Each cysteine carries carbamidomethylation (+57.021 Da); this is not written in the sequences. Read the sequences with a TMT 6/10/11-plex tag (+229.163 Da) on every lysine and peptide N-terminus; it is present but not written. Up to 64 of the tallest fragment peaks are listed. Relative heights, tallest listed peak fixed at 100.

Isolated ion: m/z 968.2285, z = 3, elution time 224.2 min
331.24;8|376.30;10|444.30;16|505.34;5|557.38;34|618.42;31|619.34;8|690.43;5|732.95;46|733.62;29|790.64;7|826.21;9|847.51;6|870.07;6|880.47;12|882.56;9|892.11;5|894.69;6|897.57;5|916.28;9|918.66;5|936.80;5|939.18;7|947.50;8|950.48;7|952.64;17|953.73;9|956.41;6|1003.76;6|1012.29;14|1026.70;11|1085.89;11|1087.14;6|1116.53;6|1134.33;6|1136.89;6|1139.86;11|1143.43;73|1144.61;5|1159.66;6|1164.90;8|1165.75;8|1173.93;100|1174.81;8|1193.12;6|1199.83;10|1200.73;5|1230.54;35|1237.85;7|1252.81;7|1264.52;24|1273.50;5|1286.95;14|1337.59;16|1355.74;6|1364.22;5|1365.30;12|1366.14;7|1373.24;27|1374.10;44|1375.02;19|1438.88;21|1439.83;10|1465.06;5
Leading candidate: TILPNEELIADVQKFDIEK
Probability: 0.99
Alternatives: none close
PTMs: only the fixed ones | Molecular formula: C124[13C]12H223N26[15N]3O39 | Theoretical neutral mass: 2901.6672 Da | Bonds covered: 15 of 18 | Neutral mass: 2901.664 Da | Peptide ends: one end was not made by the enzyme
Interpreted peaks:
| m/z | ion |
|---|---|
| 376.30 | y1 |
| 505.34 | y2 |
| 618.42 | y3 |
| 733.62 | y4 |
| 880.47 | y5 |
| 1237.85 | y6 |
| 1465.06 | y8 |
| 732.95 | y8^2 |
| 790.64 | y9^2 |
| 826.21 | y10^2 |
| 882.56 | y11^2 |
| 939.18 | y12^2 |
| 1173.93 | y16^2 |
| 1230.54 | y17^2 |
| 1286.95 | y18^2 |
| 331.24 | b1 |
| 444.30 | b2 |
| 557.38 | b3 |
| 897.57 | b6 |
| 1026.70 | b7 |
| 1139.86 | b8 |
| 1252.81 | b9 |
| 1438.88 | b11 |
| 1012.29 | b14^2 |
| 1085.89 | b15^2 |
| 1143.43 | b16^2 |
| 1199.83 | b17^2 |
| 1264.52 | b18^2 |
| 1134.33 | b16-H2O^2 |
| 619.34 | y3 13C |
| 1439.83 | b11 13C |

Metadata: This sample is of Rattus norvegicus origin. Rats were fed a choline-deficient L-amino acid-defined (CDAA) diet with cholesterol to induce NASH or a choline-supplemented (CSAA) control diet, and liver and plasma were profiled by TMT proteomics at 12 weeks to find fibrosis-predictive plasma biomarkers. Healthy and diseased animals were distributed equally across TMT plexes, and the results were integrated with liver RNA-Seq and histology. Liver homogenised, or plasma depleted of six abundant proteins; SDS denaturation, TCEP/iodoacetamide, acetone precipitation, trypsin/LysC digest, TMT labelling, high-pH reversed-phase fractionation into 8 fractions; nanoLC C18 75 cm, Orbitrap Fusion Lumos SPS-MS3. Cleavage enzyme: trypsin. Fragmentation was carried out by CID, with Orbitrap Fusion Lumos as the instrument. Low-resolution MS/MS; allow 0.5 m/z on fragment masses.